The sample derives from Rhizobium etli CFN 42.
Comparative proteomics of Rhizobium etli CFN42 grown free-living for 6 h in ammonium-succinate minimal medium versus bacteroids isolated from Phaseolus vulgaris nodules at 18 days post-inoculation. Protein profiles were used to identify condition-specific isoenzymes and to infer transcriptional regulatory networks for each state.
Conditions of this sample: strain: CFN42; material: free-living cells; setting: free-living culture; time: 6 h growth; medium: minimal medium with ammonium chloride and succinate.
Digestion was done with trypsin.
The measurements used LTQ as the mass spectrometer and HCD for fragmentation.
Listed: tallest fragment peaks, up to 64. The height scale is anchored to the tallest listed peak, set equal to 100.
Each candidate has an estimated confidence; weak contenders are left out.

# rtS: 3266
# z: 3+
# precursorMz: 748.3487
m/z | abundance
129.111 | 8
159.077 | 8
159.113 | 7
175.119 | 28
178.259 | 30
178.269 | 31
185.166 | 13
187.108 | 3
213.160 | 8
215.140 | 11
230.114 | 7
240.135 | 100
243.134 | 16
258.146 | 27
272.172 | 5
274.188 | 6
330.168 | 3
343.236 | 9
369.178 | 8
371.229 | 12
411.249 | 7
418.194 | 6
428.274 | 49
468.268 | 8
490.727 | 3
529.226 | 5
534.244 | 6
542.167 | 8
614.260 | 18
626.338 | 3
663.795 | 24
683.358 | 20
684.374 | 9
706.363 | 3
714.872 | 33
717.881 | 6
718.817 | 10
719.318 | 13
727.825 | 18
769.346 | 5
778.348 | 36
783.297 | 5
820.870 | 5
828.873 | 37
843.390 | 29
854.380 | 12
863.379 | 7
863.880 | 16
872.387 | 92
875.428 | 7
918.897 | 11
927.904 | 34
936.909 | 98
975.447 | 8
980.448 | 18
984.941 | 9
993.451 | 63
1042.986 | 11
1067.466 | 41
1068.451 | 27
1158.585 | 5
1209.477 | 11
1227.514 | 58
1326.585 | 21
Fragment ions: b2 = 159.08, internal SV-CO = 159.11, y1 = 175.12, internal VL-CO = 185.17, internal SV = 187.11, internal VL = 213.16, internal LE-CO = 215.14, internal TQ = 230.11, b3-H2O = 240.14, internal LE = 243.13, b3 = 258.15, y2 = 274.19, internal LES = 330.17, a4 = 343.24, b4 = 371.23, y3 = 411.25, internal STTQ = 418.19, y4 = 468.27, y9 2+ = 490.73, y10 2+ = 534.24, y11 2+ = 614.26, y6 = 626.34, y12 2+ = 663.80, y7 = 683.36, y13-H2O 2+ = 718.82, y13-NH3 2+ = 719.32, y13 2+ = 727.83, y14-H2O 2+ = 769.35, y14 2+ = 778.35, y15 2+ = 828.87, y8 = 843.39, y16-H2O 2+ = 863.38, y16-NH3 2+ = 863.88, y16 2+ = 872.39, y17-H2O 2+ = 927.90, y17 2+ = 936.91, y9 = 980.45, y18-NH3 2+ = 984.94, y18 2+ = 993.45, y19 2+ = 1042.99, y11 = 1227.51, y12 = 1326.59
Rank 1: ASVLESTTQVC[Carbamidomethyl]SHC[Carbamidomethyl]GGTGHVR (almost certain, 99%)
PTMs: carbamidomethylation on C11 and carbamidomethylation on C14; Molecular formula: C89H147N31O33S2; Theoretical neutral mass: 2242.0219 Da; Intensity explained: 74%; Species: Rhizobium etli; Precursor neutral mass: 2242.024 Da